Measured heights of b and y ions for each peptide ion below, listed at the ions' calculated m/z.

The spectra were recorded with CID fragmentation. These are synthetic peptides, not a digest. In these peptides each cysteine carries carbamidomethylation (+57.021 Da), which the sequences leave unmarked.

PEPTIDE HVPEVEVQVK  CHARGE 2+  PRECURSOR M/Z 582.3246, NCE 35
237.135[39] b(2)
246.181[1] y(2)
334.187[1] b(3)
346.174[1] b(6)++
351.213[1] y(6)++
374.240[1] y(3)
395.708[1] b(7)++
459.738[1] b(8)++
463.230[1] b(4)
464.261[2] y(8)++
473.308[2] y(4)
509.272[1] b(9)++
513.795[3] y(9)++
562.298[1] b(5)
602.351[1] y(5)
691.341[2] b(6)
701.419[1] y(6)
790.409[1] b(7)
830.462[1] y(7)
918.468[1] b(8)
927.515[100] y(8)
1017.536[1] b(9)
1026.583[2] y(9)

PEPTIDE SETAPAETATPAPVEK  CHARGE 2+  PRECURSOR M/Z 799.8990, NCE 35
276.155[2] y(2)
318.130[3] b(3)
375.224[1] y(3)
389.167[8] b(4)
472.277[16] y(4)
486.219[1] b(5)
521.774[1] y(10)++
543.314[1] y(5)
557.257[2] b(6)
557.293[2] y(11)++
605.819[54] y(12)++
640.366[45] y(6)
641.338[26] y(13)++
686.299[9] b(7)
691.862[12] y(14)++
741.414[32] y(7)
756.383[1] y(15)++
787.347[5] b(8)
812.451[11] y(8)
858.384[9] b(9)
913.499[22] y(9)
959.432[18] b(10)
1042.542[7] y(10)
1056.484[1] b(11)
1113.579[5] y(11)
1127.521[12] b(12)
1210.631[100] y(12)
1224.574[1] b(13)
1281.668[4] y(13)
1323.643[4] b(14)
1382.716[2] y(14)
1452.685[4] b(15)

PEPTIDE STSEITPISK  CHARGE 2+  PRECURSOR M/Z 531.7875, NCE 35
189.087[19] b(2)
234.145[8] y(2)
273.168[1] y(5)++
276.119[1] b(3)
347.229[1] y(3)
394.232[1] y(7)++
405.162[19] b(4)
437.748[40] y(8)++
444.282[61] y(4)
488.271[7] y(9)++
518.246[35] b(5)
545.329[100] y(5)
619.293[27] b(6)
658.413[62] y(6)
716.346[1] b(7)
787.456[21] y(7)
829.430[7] b(8)
874.488[90] y(8)
916.462[4] b(9)
975.536[1] y(9)

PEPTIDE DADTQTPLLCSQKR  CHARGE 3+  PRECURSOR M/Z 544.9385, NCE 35
175.119[1] y(1)
187.071[10] b(2)
216.140[1] y(3)++
259.656[1] y(4)++
302.098[6] b(3)
303.214[1] y(2)
339.671[1] y(5)++
396.213[1] y(6)++
403.146[9] b(4)
431.272[1] y(3)
452.755[1] y(7)++
501.282[15] y(8)++
518.305[1] y(4)
531.205[4] b(5)
551.805[11] y(9)++
615.835[25] y(10)++
632.252[1] b(6)
666.359[33] y(11)++
678.335[2] y(5)
723.872[100] y(12)++
729.305[1] b(7)
759.391[1] y(13)++
791.419[1] y(6)
842.389[1] b(8)
904.503[1] y(7)
955.473[1] b(9)
1001.556[1] y(8)
1230.662[1] y(10)

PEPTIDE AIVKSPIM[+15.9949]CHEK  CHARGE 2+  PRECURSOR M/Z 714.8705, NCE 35
276.155[3] y(2)
284.197[11] b(3)
355.234[2] b(7)++
412.292[13] b(4)
413.214[6] y(3)
417.186[1] y(6)++
428.752[3] b(8)++
465.712[2] y(7)++
499.324[25] b(5)
509.228[11] y(8)++
573.245[47] y(4)
573.276[47] y(9)++
577.296[4] b(10)++
596.377[3] b(6)
622.810[46] y(10)++
641.818[32] b(11)++
679.352[13] y(11)++
709.461[1] b(7)
720.280[2] y(5)
833.364[3] y(6)
856.496[3] b(8)
930.417[80] y(7)
1016.527[3] b(9)
1017.449[100] y(8)
1145.544[15] y(9)
1153.586[6] b(10)
1244.613[4] y(10)
1282.628[3] b(11)

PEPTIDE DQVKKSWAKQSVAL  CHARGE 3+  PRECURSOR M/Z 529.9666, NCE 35
203.139[14] y(2)
236.132[1] b(4)++
244.093[9] b(2)
300.179[1] b(5)++
302.207[1] y(3)
323.200[1] y(6)++
343.161[4] b(3)
389.239[1] y(4)
436.735[4] b(7)++
451.758[4] y(8)++
471.256[36] b(4)
472.253[12] b(8)++
495.274[4] y(9)++
517.298[2] y(5)
536.301[1] b(9)++
559.322[3] y(10)++
599.351[4] b(5)
600.330[8] b(10)++
623.369[7] y(11)++
643.846[5] b(11)++
645.393[5] y(6)
672.904[21] y(12)++
686.383[2] b(6)
693.380[73] b(12)++
716.430[4] y(7)
728.899[100] b(13)++
872.462[1] b(7)
902.509[1] y(8)
943.500[2] b(8)
989.541[1] y(9)
1071.595[1] b(9)
1117.636[1] y(10)

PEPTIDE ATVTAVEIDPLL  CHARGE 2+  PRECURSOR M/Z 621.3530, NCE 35
245.186[3] y(2)
272.160[1] b(3)
342.239[5] y(3)
373.208[1] b(4)
444.245[3] b(5)
457.266[13] y(4)
543.314[72] b(6)
570.350[5] y(5)
672.356[3] b(7)
699.392[100] y(6)
785.440[16] b(8)
798.461[3] y(7)
869.498[2] y(8)
900.467[3] b(9)
970.546[2] y(9)
997.520[7] b(10)
1069.614[1] y(10)
1110.604[6] b(11)
1170.662[1] y(11)

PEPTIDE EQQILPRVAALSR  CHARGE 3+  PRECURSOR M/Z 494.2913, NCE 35
175.119[5] y(1)
188.121[1] y(3)++
223.640[2] y(4)++
258.108[3] b(2)
259.158[2] y(5)++
262.151[4] y(2)
308.692[1] y(6)++
375.235[7] y(3)
386.167[2] b(3)
386.743[13] y(7)++
433.248[1] b(7)++
435.269[100] y(8)++
446.272[14] y(4)
482.782[51] b(8)++
491.811[1] y(9)++
499.251[1] b(4)
517.309[10] y(5)
518.301[3] b(9)++
548.353[34] y(10)++
553.819[1] b(10)++
610.362[4] b(11)++
612.335[40] b(5)
612.383[40] y(11)++
616.378[12] y(6)
653.878[1] b(12)++
676.412[1] y(12)++
709.388[1] b(6)
772.479[1] y(7)
865.489[1] b(7)